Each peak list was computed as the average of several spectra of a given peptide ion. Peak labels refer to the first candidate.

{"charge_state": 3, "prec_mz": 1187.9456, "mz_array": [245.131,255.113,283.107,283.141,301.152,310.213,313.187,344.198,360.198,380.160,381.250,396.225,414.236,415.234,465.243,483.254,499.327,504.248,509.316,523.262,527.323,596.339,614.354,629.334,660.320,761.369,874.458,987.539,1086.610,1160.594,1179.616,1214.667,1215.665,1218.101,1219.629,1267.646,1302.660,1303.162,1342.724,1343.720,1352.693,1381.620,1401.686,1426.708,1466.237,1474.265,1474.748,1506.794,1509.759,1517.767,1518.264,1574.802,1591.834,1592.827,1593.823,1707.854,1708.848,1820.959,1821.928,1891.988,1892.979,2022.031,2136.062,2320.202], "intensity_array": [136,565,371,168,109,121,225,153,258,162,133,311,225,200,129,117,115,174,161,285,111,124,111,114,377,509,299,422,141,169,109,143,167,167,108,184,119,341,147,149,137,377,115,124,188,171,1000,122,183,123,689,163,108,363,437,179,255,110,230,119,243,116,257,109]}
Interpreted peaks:
- 360.198: y3
- 523.262: y4
- 660.320: y5
- 761.369: y6
- 874.458: y7
- 987.539: y8
- 1086.610: y9
- 1214.667: y10
- 1342.724: y11
- 1592.827: y13
- 1707.854: y14
- 1820.959: y15
- 1891.988: y16
- 2136.062: y18
- 2320.202: y20
- 1160.594: y20++
- 1218.101: y21++
- 1267.646: y22++
- 1303.162: y23++
- 1352.693: y24++
- 1474.748: y26++
- 1518.264: y27++
- 1574.802: y28++
- 313.187: b3
- 414.236: b4
- 527.323: b5
- 614.354: b6
- 1466.237: y26-NH3++
- 1509.759: y27-NH3++
- 396.225: b4-H2O
- 509.316: b5-H2O
- 596.339: b6-H2O
- 499.327: a5
- 245.131: int(PF)
- 283.141: int(AQT-H2O)
- 301.152: int(AQT)
- 344.198: int(PFV)
- 415.234: int(PFVA)
- 629.334: int(PFVAVD)
- 1215.665: y10 isotope
- 1343.720: y11 isotope
- 1593.823: y13 isotope
- 1708.848: y14 isotope
- 1892.979: y16 isotope
Ranked matches:
1. LAQTLSPFVAVDALN(deam)EALDSYQQVLLTHYGQR: 0.95
Mods: deamidation on N15; Chemical formula: C160H249N41O51; Share of listed intensity explained: 74%; Stretches of unproven order: L1-Q3, P7-F8, A13-L14, N15-E16, S20-Y21, G30-R32

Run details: The biological material was derived from Escherichia coli. Fragmentation = HCD.